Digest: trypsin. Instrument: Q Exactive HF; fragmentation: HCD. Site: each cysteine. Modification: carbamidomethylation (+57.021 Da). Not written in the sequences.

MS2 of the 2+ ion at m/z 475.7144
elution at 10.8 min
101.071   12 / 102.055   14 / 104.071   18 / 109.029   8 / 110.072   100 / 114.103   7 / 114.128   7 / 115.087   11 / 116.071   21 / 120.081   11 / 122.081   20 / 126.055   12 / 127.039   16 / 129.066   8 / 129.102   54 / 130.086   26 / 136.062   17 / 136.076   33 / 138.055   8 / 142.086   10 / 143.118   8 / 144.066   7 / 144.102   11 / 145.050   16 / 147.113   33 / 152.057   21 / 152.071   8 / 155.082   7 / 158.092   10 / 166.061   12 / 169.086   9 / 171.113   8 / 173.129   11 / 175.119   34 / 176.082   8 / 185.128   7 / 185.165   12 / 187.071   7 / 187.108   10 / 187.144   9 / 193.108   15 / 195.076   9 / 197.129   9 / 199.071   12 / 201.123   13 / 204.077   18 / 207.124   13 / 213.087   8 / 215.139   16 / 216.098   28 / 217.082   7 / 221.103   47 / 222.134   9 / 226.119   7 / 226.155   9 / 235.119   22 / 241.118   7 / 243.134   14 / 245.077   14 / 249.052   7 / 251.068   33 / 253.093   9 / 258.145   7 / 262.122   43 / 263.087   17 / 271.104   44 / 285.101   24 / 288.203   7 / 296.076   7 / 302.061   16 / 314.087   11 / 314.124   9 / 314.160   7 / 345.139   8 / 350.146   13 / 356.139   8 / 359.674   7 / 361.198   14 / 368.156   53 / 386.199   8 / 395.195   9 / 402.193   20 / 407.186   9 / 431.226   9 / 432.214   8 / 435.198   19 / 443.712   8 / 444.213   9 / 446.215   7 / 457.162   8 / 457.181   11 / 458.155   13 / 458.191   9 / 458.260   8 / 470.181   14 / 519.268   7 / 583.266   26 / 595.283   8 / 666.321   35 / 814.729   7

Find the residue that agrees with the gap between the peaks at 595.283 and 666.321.
Difference 71.038, in line with alanine (A) (residue mass 71.037).

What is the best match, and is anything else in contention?
1. M(ox)HANLPHD (0.99)

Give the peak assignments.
{"110.072": "imm. H", "221.103": "b_2-CH4SO+", "253.093": "y_2-H2O+", "271.104": "y_2+", "285.101": "b_2+", "350.146": "y_3-H2O+", "356.139": "b_3+", "368.156": "y_3+", "402.193": "y_7++", "443.712": "precursor-CH4SO++", "444.213": "precursor-CH4SO++ isotope", "470.181": "b_4+", "519.268": "b_5-CH4SO+", "583.266": "b_5+", "595.283": "y_5+", "666.321": "y_6+"}

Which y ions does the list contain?
y2, y3, y5, y6 and y7.

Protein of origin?
Beta-amylase (CFC21_099966, A0A9R1M024, Triticum aestivum), residues 452 to 459; the same sequence is also encoded elsewhere (other genes: 5).

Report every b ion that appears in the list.
b2, b3, b4 and b5.

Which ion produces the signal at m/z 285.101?
The m/z 285.101 peak is b_2+, meaning the first 2 residues (MH), charge 1+.